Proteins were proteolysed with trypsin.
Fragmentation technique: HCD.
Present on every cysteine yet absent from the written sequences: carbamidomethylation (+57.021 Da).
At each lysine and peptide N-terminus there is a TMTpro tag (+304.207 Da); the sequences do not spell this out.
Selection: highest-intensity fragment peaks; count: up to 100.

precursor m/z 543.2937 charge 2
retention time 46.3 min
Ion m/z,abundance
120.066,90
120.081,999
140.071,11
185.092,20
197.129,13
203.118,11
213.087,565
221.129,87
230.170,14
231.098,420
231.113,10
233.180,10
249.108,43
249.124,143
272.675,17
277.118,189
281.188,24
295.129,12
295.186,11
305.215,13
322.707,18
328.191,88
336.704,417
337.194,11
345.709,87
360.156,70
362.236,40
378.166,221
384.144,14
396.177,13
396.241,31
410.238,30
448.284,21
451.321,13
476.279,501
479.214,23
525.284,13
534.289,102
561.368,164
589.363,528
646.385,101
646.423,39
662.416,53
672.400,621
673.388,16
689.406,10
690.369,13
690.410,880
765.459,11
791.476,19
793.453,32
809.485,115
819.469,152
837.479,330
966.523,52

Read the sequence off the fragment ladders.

Precursor m/z 543.2937, charge 2+, neutral mass 1084.573 Da.

y ions read from the C-terminal end; the starting point is water plus a proton (19.018):
y1 120.066: +101.048 = T
y2 249.108: +129.042 = E
y3 396.177: +147.069 = F
The gap from the last y ion to the whole peptide (MH+) is 689.40, which corresponds to a stretch that the mass alone does not identify

The b ions, taken from the N-terminus, build up from a proton (1.007):
b1 362.236: +361.229 = G with the terminal +304.21
b2 476.279: +114.043 = N
b3 589.363: +113.084 = L/I
b4 690.410: +101.047 = T
b5 837.479: +147.069 = F
b6 966.523: +129.044 = E
Between the last b ion and the whole peptide (MH+ - H2O): 101.05 = T

The matched sequence, GNITFET, has a theoretical mass of 1084.573 Da. The masses do not tell L from I, so that choice is not read from the ladders.

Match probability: 99%
Peak labels: 120.066: y1 | 249.108: y2 | 396.177: y3 | 362.236: b1 | 476.279: b2 | 589.363: b3 | 690.410: b4 | 837.479: b5 | 966.523: b6 | 231.098: y2-H2O | 378.166: y3-H2O | 479.214: y4-H2O | 672.400: b4-H2O | 673.388: b4-NH3 | 819.469: b5-H2O | 448.284: a2 | 561.368: a3 | 662.416: a4 | 809.485: a5 | 534.289: parent-H2O++ | 221.129: int(TF-CO) | 231.113: int(TF-H2O) | 249.124: int(TF) | 277.118: int(FE) | 120.081: imm F | 305.215: cleaved tag